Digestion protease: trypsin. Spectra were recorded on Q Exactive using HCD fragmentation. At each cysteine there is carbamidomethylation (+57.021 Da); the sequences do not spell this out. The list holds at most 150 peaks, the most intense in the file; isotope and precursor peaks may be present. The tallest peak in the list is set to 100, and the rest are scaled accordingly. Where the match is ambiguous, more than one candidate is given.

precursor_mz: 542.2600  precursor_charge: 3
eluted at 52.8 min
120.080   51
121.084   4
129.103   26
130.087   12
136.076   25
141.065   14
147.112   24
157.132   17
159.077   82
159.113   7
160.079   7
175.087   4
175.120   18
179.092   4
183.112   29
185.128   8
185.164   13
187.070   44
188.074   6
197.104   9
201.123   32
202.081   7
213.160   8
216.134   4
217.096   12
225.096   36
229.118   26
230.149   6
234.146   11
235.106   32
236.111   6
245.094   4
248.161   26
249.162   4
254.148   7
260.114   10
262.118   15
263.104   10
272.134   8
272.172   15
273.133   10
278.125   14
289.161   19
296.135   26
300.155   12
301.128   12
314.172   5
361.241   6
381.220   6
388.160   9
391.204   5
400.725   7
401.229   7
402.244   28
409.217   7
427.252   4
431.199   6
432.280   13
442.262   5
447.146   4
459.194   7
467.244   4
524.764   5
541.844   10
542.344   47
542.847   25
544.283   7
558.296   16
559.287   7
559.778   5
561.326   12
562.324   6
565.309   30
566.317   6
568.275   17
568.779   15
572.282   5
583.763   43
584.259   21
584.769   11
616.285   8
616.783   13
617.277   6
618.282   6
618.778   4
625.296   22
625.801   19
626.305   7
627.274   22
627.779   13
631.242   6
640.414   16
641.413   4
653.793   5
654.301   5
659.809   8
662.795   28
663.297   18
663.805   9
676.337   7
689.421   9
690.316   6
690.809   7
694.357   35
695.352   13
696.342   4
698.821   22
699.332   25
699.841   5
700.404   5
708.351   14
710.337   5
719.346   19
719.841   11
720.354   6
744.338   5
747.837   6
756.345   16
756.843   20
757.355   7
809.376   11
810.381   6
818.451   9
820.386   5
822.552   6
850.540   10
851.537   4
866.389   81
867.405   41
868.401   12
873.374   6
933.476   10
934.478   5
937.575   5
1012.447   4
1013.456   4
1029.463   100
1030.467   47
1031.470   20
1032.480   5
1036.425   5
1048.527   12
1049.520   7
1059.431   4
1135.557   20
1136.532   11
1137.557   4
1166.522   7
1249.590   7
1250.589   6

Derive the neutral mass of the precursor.
Multiplying (m/z − 1.00728) by 3 gives a neutral mass of 1623.758 Da.

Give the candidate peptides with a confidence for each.
LDFNSDDEKEALTK (confident, 99%)

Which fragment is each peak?
147.11: y1, 248.16: y2, 361.24: y3, 432.28: y4, 561.33: y5, 689.42: y6, 818.45: y7, 933.48: y8, 467.24: y8^2, 1048.53: y9, 524.76: y9^2, 1135.56: y10, 568.28: y10^2, 1249.59: y11, 625.30: y11^2, 698.82: y12^2, 756.35: y13^2, 229.12: b2, 129.10: y1-H2O, 130.09: y1-NH3, 230.15: y2-H2O, 400.73: y7-H2O^2, 616.29: y11-H2O^2, 616.78: y11-NH3^2, 690.32: y12-NH3^2, 747.84: y13-NH3^2, 201.12: a2, 314.17: EAL internal, 442.26: KEAL internal, 120.08: imm F, 121.08: imm F 13C, 249.16: y2 13C, 401.23: y7-H2O^2 13C, 568.78: y10^2 13C, 625.80: y11^2 13C, 626.31: y11^2 13C2, 756.84: y13^2 13C, 934.48: y8 13C, 1250.59: y11 13C

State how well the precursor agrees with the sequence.
The calculated value is m/z 542.2615, and the resulting error is -2.8 ppm.

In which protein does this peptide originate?
ATP-dependent RNA helicase DOB1 (MTR4, P47047), residues 429 to 442.

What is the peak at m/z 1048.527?
m/z 1048.527 represents y9, namely the last 9 residues (DDEKEALTK), charge 1+.